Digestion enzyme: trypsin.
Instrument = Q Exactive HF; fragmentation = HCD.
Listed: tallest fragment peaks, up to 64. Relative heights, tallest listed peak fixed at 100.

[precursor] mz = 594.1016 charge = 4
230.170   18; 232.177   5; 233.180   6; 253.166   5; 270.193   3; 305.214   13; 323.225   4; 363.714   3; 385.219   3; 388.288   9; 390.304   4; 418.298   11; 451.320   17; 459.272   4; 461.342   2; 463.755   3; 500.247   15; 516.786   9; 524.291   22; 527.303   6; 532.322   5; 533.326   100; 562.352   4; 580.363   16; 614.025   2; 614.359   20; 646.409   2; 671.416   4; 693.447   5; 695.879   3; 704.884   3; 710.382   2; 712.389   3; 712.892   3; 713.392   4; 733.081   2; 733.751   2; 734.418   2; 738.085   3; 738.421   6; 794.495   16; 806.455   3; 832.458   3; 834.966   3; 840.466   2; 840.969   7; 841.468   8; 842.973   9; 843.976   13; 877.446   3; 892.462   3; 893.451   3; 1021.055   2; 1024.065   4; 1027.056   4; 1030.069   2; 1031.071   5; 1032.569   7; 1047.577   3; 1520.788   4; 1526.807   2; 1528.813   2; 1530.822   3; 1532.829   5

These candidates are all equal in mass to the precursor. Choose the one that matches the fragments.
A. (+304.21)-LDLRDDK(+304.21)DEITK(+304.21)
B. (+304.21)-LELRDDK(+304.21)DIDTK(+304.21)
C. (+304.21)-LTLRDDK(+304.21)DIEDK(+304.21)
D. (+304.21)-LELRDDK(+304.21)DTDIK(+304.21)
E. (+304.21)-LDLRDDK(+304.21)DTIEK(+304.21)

Candidate E. b and y ions with a match: 11 for A, 2 for B, 2 for C, 2 for D and 14 for E.

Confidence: 0.99
Labelled peaks: 451.320 y1, 580.363 y2, 693.447 y3, 794.495 y4, 671.416 y6^2+, 614.359 y10^3+, 418.298 b1, 533.326 b2, 646.409 b3, 459.272 b5^2+, 1032.569 b6, 516.786 b6^2+, 527.303 b8^3+, 840.969 b9^2+, 562.352 y2-H2O, 832.458 b9-NH3^2+, 390.304 a1, 270.193 internal LR, 385.219 internal DLR, 500.247 internal DLRD, 305.214 tag ion, 841.468 b9^2+ isotope